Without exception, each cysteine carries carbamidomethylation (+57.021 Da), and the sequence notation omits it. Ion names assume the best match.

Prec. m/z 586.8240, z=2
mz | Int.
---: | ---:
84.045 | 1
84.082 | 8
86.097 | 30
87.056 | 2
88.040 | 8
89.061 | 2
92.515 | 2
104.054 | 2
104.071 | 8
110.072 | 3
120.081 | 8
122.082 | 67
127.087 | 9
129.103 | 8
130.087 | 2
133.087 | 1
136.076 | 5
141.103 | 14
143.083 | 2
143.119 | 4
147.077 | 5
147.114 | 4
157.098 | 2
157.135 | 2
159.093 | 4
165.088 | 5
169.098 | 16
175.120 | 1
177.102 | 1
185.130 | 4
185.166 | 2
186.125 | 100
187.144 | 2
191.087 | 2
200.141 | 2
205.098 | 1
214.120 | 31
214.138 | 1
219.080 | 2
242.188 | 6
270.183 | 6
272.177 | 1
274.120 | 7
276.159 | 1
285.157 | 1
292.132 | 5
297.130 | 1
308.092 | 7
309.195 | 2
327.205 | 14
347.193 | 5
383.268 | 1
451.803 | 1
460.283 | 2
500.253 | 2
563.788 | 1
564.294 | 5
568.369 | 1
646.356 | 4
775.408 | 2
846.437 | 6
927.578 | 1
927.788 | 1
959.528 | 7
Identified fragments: 147.114 = y1 +K, 276.159 = y2 +E, 347.193 = y3 +A, 460.283 = y4 +L, 646.356 = y5 +W, 775.408 = y6 +E, 846.437 = y7 +A, 959.528 = y8 +L, 214.120 = b2 +NV, 327.205 = b3 +L, 129.103 = y1-18, 130.087 = y1-17, 309.195 = b3-18, 87.056 = a1, 186.125 = a2, 157.135 = internal LA-28, 185.130 = internal LA, 500.253 = internal LAEW, 84.045 = imm(E-18), 84.082 = imm(K-17), 86.097 = imm(L/I), 159.093 = imm(W)
Putative peptide: NVLAEWLAEK
Probability: 0.99
Molecular formula: C54H85N13O16
Monoisotopic mass: 1171.6237 Da
Precursor mass error: +8.3 ppm
Share of listed intensity explained: 52%
Bond coverage: 8 of 9
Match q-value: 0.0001
Source protein: phosphoglycerate mutase (2,3-diphosphoglycerate-independent) (8034180, B7Q0R0)
Position in protein: 312-321
Stretches of unproven order: N1-V2

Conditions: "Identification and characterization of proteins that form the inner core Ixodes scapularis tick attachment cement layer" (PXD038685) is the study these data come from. Organisms in this study: Ixodes scapularis and Oryctolagus cuniculus. The digest was prepared with trypsin. Data acquired on Q Exactive HF.